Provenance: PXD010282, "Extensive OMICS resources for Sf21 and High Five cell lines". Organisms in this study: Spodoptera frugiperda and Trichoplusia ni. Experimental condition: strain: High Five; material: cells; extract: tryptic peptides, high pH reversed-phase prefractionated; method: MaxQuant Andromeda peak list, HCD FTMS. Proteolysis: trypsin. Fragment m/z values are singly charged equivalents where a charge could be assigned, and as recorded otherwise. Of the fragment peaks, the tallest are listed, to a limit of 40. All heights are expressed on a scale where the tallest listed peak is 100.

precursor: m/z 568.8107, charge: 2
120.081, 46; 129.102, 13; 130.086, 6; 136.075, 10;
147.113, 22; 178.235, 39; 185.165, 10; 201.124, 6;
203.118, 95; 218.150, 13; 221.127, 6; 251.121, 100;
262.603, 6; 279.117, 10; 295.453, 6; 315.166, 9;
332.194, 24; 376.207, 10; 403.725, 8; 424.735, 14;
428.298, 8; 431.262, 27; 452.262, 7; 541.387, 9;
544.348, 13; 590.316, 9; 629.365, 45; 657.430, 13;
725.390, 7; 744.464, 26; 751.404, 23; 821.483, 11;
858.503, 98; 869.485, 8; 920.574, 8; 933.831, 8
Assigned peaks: {"a2": 251.12, "y8": 858.50, "imm F": 120.08, "y4": 431.26, "y7": 744.46, "y3": 332.19, "y1": 147.11, "y5": 544.35, "y2": 218.15, "y1-H2O": 129.10, "y6": 657.43, "b2": 279.12, "y3-NH3": 315.17, "y2-NH3": 201.12, "y1-NH3": 130.09}
What it could be: {"FMNSLIVNAK": "99%"}
Modifications: none
Molecular formula: C51H85N13O14S
Mass error: +0.8 ppm
Intensity explained: 55%
Protein's organism: Trichoplusia ni
Residues the ladder does not order: F1-M2